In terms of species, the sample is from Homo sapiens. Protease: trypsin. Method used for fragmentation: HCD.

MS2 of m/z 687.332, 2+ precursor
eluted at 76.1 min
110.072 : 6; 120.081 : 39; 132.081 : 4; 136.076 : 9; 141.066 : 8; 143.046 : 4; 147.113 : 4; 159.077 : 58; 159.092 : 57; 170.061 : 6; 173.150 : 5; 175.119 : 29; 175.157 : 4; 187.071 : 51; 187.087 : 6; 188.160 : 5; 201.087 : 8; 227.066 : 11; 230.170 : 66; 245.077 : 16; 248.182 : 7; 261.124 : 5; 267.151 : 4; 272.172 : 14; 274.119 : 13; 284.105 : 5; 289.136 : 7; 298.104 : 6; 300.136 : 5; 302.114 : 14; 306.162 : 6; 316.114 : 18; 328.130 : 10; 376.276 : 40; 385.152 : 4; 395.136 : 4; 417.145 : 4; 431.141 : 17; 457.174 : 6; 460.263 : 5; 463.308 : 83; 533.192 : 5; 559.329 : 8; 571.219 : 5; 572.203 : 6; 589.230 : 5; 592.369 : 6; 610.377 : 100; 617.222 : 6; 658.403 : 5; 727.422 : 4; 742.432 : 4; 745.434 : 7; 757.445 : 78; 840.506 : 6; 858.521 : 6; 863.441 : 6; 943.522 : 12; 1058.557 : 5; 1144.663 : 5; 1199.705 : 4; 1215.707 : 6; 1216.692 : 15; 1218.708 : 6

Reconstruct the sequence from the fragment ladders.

The 2+ precursor at m/z 687.332 corresponds to a neutral mass of 1372.649 Da.

y-ion series, C-terminus onward, starting at 19.018 (water plus a proton):
y1 376.276: +357.258 = K(+229.16)
y2 463.308: +87.032 = S
y3 610.377: +147.069 = F
y4 757.445: +147.068 = F
y5 943.522: +186.077 = W
y6 1058.557: +115.035 = D
MH+ - last y ion: 315.10 = a gap, not read here

Here is the b series, read from the N-terminus and starting from a proton (1.007):
b? 187.071: +186.064 = perhaps W, or A + D, or E + G (order unknown)
b? 316.114: +129.043 = E
b? 431.141: +115.027 = D
b? 617.222: +186.081 = W

What the steps support is {186.064}EDWFFSK[+229.1629]; they leave the rest open.

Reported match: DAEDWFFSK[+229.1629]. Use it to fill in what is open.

186.064 = DA (calculated 186.064)
Calculated mass 1372.650 Da; observed 1372.649 Da.

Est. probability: 99%
Ion assignments: 120.081: F immonium, 159.077: a2, 159.092: W immonium, 187.071: b2, 201.087: int AE, 227.066: int ED-H2O, 230.170: whole tag, 245.077: int ED, 274.119: int DW-CO, 298.104: b3-H2O, 302.114: int DW, 316.114: b3, 376.276: y1, 431.141: b4, 463.308: y2, 589.230: a5, 592.369: y3-H2O, 610.377: y3, 617.222: b5, 757.445: y4, 943.522: y5, 1058.557: y6